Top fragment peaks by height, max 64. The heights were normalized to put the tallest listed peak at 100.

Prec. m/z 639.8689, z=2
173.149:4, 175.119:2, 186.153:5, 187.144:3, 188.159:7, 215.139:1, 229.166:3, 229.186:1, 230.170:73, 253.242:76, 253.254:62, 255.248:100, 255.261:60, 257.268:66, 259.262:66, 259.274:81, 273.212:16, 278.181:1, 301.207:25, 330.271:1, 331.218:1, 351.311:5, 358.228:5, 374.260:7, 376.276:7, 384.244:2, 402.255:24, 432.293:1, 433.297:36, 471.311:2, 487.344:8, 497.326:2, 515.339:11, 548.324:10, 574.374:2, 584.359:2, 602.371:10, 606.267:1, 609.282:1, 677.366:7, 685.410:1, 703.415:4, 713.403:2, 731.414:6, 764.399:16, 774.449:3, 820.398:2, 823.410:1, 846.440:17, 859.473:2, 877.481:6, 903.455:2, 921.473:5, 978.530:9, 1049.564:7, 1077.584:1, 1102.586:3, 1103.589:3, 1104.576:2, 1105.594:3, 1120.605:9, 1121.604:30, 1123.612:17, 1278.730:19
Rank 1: (tmt)-ATLSEDGK(tmt) (almost certain, 99%)
PTMs: a TMT 6/10/11-plex tag on the N-terminus and a TMT 6/10/11-plex tag on K8; Theoretical neutral mass: 1277.7233 Da; Precursor error: -0.0 ppm; Bond coverage: 7 of 7; Source protein: Acyl-CoA dehydrogenase family member 9 (MGAL_10B005387, A0A8B6GUY1); Observed mass: 1277.723 Da; Order taken from the database: none
Annotation:
y1	376.276
y2	433.297
y3	548.324
y4	677.366
y5	764.399
y6	877.481
y7	978.530
b1	301.207
b2	402.255
b3	515.339
b4	602.371
b5	731.414
b6	846.440
b7	903.455
y6-H2O	859.473
b2-H2O	384.244
b3-H2O	497.326
b4-H2O	584.359
b5-H2O	713.403
a1	273.212
a2	374.260
a3	487.344
a4	574.374
a5	703.415
precursor	1278.730
whole tag	230.170

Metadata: Taxonomy: Mytilus galloprovincialis. The sample: material: oocytes; multiplexed conditions: seawater control, DMSO 1.5 M, ethylene glycol 1.5 M, each cryoprotectant with flash freezing or monitored slow freezing; fraction: 3. Digestion protease: trypsin. The mass spectrometer was LTQ Orbitrap Elite.